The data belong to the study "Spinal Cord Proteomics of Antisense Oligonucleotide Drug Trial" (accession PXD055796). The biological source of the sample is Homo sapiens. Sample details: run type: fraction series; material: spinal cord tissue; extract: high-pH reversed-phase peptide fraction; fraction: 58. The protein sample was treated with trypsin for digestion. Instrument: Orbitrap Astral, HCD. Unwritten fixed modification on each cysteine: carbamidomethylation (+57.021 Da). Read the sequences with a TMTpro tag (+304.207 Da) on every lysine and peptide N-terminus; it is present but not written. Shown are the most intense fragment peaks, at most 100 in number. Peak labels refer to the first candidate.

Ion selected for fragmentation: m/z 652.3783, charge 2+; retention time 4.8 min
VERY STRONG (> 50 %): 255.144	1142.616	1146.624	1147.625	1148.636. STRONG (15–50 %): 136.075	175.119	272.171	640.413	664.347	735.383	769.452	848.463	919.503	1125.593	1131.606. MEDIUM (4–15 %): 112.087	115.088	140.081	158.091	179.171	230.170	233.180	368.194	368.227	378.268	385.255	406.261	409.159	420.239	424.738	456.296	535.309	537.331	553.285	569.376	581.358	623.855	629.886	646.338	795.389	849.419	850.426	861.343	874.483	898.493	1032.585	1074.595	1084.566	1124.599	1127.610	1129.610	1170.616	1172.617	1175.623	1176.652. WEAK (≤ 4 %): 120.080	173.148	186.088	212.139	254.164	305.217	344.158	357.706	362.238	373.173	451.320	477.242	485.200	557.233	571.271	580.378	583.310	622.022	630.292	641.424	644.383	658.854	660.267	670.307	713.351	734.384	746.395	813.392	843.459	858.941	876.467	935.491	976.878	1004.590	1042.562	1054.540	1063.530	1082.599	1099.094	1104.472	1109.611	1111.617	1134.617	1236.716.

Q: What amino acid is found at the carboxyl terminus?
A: R, that is, arginine.

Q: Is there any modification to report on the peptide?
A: None to report.

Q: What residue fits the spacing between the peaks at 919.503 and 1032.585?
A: The residue matching the gap of 113.082 is leucine or isoleucine (L/I), residue mass 113.084.

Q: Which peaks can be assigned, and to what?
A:
mz,ion
175.12,y1 +R
272.17,y2 +P
385.26,y3 +L
456.30,y4 +A
569.38,y5 +L
640.41,y6 +A
769.45,y7 +E
898.49,y8 +E
406.26,b1 +T
535.31,b2 +E
664.35,b3 +E
735.38,b4 +A
848.46,b5 +L
919.50,b6 +A
1032.59,b7 +L
158.09,y1-NH3
255.14,y2-NH3
368.23,y3-NH3
646.34,b3-H2O
1111.62,b8-H2O
378.27,a1
1004.59,a7
112.09,imm R-NH3

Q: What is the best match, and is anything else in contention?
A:
* TEEALALPR (very high, 99%)

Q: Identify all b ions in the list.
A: b1, b2, b3, b4, b5, b6 and b7.